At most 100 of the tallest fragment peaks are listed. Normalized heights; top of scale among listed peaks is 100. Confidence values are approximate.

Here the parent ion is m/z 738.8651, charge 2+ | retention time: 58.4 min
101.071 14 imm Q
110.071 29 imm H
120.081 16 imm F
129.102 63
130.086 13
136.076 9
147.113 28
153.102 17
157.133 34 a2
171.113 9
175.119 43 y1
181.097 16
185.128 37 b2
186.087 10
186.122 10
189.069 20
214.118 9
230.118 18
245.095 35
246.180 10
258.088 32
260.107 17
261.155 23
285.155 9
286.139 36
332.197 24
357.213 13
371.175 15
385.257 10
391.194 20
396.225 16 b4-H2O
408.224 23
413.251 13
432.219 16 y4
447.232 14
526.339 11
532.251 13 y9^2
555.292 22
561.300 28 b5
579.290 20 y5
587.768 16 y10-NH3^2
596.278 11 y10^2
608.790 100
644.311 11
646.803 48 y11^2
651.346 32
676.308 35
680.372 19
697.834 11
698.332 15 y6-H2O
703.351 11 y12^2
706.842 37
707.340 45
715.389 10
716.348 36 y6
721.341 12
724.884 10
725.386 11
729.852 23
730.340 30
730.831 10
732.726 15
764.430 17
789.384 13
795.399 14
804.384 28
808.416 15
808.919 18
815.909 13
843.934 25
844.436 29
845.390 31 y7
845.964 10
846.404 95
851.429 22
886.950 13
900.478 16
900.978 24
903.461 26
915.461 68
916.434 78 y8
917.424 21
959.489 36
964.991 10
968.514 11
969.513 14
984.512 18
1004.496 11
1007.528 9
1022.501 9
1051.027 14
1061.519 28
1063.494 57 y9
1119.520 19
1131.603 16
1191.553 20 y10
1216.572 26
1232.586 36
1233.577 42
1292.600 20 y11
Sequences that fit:
1. ALTQFAEHFGAER [confident]
Molecular formula: C66H97N19O20
Intensity explained: 26%
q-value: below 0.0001
Protein: Ribosomal RNA small subunit methyltransferase I (rsmI, A0A3E4KSW9)
Location: 167-179
Species: Bacteroides intestinalis
Further peaks fit a co-eluting peptide: MGAPC(+57.02)IGINDSGGAR, 2+, precursor 738.34. Ions: b2 189.07, b3 260.11, y5 447.23, y8 789.38, y9 846.40, y10 959.49, y11 1119.52, y12 1216.57

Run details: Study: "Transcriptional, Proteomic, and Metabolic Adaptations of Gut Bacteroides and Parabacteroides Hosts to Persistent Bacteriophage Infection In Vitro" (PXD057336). Proteolytic enzyme: trypsin. The measurements used Orbitrap Exploris 480 as the mass spectrometer and HCD for fragmentation.